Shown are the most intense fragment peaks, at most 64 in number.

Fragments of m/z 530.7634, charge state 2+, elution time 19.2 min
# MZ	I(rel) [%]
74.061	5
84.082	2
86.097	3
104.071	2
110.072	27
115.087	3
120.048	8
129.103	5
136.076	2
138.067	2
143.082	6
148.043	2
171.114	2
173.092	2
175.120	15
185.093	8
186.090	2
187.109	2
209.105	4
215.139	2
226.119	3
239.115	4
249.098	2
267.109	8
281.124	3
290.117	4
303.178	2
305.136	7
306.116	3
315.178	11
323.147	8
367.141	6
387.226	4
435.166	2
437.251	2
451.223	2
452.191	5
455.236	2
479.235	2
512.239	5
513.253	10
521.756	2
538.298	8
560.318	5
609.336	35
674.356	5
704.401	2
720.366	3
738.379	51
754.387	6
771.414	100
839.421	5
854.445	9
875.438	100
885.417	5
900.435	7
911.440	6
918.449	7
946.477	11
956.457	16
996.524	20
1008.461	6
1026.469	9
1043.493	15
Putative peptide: NAHEATYVR - firm
PTMs: none
Formula: C45H69N15O15
Calculated monoisotopic mass: 1059.5098 Da
Share of listed intensity explained: 49%
Cleavages seen: 7 of 8
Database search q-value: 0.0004
Source protein: Pleckstrin homology domain-containing family B member 1 (PLEKHB1, Q9UF11)
Protein's organism: Homo sapiens
Measured neutral mass: 1059.512 Da
Residues whose order the peaks leave open: Y7-V8
Marked peaks:
* 74.061 = imm(T)
* 110.072 = imm(H)
* 136.076 = imm(Y)
* 173.092 = int. AT
* 175.120 = y1
* 186.090 = b2
* 209.105 = int. AH
* 239.115 = int. HE-CO
* 249.098 = int. HE-H2O
* 267.109 = int. HE
* 305.136 = b3-H2O
* 306.116 = b3-NH3
* 323.147 = b3
* 435.166 = b4-NH3
* 437.251 = y3
* 452.191 = b4
* 521.756 = parent-H2O++
* 538.298 = y4
* 609.336 = y5
* 720.366 = y6-H2O
* 738.379 = y6
* 875.438 = y7
* 946.477 = y8

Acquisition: The sample under study is from Homo sapiens. Sample conditions: extract: MHC class I immunoprecipitated peptides. The experiment did not involve protease digestion of the sample. Instrument = orbitrap.